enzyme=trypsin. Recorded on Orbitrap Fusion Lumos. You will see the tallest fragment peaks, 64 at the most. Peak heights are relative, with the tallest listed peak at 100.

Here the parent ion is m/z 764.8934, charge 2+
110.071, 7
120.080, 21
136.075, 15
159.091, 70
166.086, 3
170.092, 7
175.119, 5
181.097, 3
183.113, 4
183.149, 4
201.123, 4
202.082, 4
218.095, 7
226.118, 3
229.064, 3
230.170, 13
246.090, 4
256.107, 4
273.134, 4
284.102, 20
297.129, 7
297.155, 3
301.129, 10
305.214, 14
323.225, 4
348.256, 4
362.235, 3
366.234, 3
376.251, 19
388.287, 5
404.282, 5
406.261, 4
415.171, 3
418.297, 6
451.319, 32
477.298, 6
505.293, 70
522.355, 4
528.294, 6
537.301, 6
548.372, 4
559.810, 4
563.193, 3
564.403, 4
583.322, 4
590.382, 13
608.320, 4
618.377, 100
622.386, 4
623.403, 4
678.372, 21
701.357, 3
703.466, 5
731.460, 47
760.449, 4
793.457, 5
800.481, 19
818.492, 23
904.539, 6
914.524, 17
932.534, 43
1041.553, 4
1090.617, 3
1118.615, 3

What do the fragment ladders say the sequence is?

The precursor's neutral mass is 1527.772 Da, given m/z 764.8934 and charge 2+.

b fragments, read from the N-terminus, starting with one proton (1.007):
b1 376.251: +375.244 = A with the terminal +304.21
b2 505.293: +129.042 = E
b3 618.377: +113.084 = L/I
b4 731.460: +113.083 = L/I
b5 818.492: +87.032 = S
b6 932.534: +114.042 = N
b7 1118.615: +186.081 = W
Gap from the last b ion to MH+ - H2O: 392.15 = residues left unassigned

These singly charged ions give only part of the sequence: [TMTpro]-AELLSNW<gap 392.15>. Leu and Ile weigh the same, so both are written L.

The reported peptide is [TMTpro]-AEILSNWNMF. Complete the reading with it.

NMF weighs 392.152, for the gap of 392.15.
Calculated mass 1527.772 Da; observed 1527.772 Da.

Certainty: 0.99
Annotated peaks: 120.08 imm F, 159.09 imm W, 166.09 y_1+, 183.11 int. LS-H2O, 201.12 int. LS, 202.08 int. SN, 218.10 int. NM-CO, 246.09 int. NM, 273.13 int. NW-CO, 297.13 y_2+, 301.13 int. NW, 305.21 whole tag, 348.26 a_1+, 376.25 b_1+, 415.17 int. NWN, 477.30 a_2+, 505.29 b_2+, 590.38 a_3+, 618.38 b_3+, 703.47 a_4+, 731.46 b_4+, 800.48 b_5-H2O+, 818.49 b_5+, 904.54 a_6+, 914.52 b_6-H2O+, 932.53 b_6+, 1090.62 a_7+, 1118.62 b_7+